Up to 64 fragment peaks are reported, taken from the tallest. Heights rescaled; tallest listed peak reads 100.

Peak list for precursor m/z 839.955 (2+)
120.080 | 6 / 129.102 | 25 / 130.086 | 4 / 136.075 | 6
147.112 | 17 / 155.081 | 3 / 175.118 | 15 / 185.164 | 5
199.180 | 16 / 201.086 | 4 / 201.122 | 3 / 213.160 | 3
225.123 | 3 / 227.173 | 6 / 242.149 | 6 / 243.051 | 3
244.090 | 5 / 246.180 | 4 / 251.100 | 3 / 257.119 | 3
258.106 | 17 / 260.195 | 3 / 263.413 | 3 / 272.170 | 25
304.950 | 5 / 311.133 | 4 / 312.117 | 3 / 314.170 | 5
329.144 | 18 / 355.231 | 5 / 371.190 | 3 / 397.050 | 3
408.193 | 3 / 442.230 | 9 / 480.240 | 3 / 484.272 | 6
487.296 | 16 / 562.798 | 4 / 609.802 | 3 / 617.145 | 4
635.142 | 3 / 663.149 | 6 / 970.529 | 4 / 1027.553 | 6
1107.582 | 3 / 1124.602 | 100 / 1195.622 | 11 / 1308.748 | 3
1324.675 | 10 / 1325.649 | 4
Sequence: LLQEAPGPATVDALQR
ID confidence: 0.99
Chemical formula: C73H123N21O24
Calculated monoisotopic mass: 1677.9050 Da
Intensity explained: 63%
Residues the ladder does not order: P8-D12, A13-Q15
Interpreted peaks: y1 = 175.118, y4 = 487.296, y9 = 970.529, y10 = 1027.553, y11 = 1124.602, y11++ = 562.798, y12 = 1195.622, y13 = 1324.675, b2 = 227.173, b3 = 355.231, b4 = 484.272, y11-NH3 = 1107.582, a2 = 199.180, internal-PG = 155.081, internal-EA = 201.086, internal-TV = 201.122, internal-LQ = 242.149, internal-QE = 258.106, internal-QEA-H2O = 311.133, internal-QEA = 329.144, internal-LQE = 371.190, internal-LQEA = 442.230

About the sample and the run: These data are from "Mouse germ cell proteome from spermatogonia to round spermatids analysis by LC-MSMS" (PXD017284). The sample derives from Mus musculus. Sample details: material: male germ cells; fraction: fraction 2. The protease used was trypsin. MS/MS on Q Exactive HF, fragmentation by HCD.